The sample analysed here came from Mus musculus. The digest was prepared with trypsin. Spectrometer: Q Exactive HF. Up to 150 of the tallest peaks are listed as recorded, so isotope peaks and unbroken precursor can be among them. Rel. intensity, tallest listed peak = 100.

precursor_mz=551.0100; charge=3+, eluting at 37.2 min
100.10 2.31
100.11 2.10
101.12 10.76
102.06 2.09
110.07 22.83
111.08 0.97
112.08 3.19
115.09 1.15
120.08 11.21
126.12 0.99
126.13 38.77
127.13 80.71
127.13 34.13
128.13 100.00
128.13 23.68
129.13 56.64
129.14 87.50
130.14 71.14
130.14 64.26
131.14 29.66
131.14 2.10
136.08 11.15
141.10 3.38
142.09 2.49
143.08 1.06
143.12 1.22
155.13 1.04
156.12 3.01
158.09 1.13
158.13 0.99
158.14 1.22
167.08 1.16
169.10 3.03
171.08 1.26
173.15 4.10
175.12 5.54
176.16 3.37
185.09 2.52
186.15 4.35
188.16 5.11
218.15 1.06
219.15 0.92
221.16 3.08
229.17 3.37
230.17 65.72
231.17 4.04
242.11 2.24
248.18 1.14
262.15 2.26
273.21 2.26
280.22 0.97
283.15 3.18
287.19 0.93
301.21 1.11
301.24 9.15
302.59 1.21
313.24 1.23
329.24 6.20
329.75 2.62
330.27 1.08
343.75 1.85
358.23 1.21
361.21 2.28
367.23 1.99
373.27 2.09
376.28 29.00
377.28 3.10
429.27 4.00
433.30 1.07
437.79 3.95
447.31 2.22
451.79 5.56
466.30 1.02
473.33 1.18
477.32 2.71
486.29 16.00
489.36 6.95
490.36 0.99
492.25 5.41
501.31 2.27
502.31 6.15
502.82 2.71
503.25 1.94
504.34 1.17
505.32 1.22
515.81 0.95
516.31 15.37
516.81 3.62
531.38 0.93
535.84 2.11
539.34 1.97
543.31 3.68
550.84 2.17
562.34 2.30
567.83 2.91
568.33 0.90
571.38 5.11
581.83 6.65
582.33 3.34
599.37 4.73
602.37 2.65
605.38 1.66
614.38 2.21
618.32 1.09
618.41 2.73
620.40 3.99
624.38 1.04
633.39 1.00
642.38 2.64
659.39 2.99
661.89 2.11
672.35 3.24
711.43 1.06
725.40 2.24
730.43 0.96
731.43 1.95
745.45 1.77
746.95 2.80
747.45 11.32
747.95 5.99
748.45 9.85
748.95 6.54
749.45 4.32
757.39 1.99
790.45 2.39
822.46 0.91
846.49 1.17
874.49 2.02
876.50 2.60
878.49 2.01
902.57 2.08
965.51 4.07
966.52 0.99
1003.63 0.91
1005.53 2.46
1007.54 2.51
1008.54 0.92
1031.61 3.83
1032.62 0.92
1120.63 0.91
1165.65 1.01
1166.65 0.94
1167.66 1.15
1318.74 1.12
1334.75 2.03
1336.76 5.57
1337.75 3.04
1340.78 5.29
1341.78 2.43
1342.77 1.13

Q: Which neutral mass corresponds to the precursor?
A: It comes to 1650.008 Da, via (m/z − 1.00728) × 3.

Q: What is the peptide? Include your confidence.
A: (tmt)-VK(tmt)SEEMIK(tmt)
Reliability: 0.99

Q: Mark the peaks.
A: 102.06 immonium E | 126.12 tag reporter | 126.13 tag reporter | 127.13 tag reporter | 127.13 tag reporter | 128.13 tag reporter | 128.13 tag reporter | 129.13 tag reporter | 129.14 tag reporter | 130.14 tag reporter | 130.14 tag reporter | 131.14 tag reporter | 131.14 tag reporter | 230.17 intact tag | 231.17 intact tag iso1 | 301.24 a1 | 329.24 b1 | 343.75 b2++ | 376.28 y1 | 377.28 y1 iso1 | 451.79 b4++ | 489.36 y2 | 490.36 y2 iso1 | 516.31 b5++ | 516.81 b5++ iso1 | 581.83 b6++ | 582.33 b6++ iso1 | 620.40 y3 | 661.89 y7++ | 731.43 y4-H2O | 878.49 y5 | 902.57 b4 | 965.51 y6 | 966.52 y6 iso1 | 1003.63 a5 | 1031.61 b5 | 1032.62 b5 iso1

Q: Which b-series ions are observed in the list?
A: b1, b2, b4, b5 and b6.

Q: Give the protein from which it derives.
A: Neurofilament heavy polypeptide (Nefh, P19246), residues 436 to 443.

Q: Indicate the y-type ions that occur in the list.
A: y1, y2, y3, y5, y6 and y7.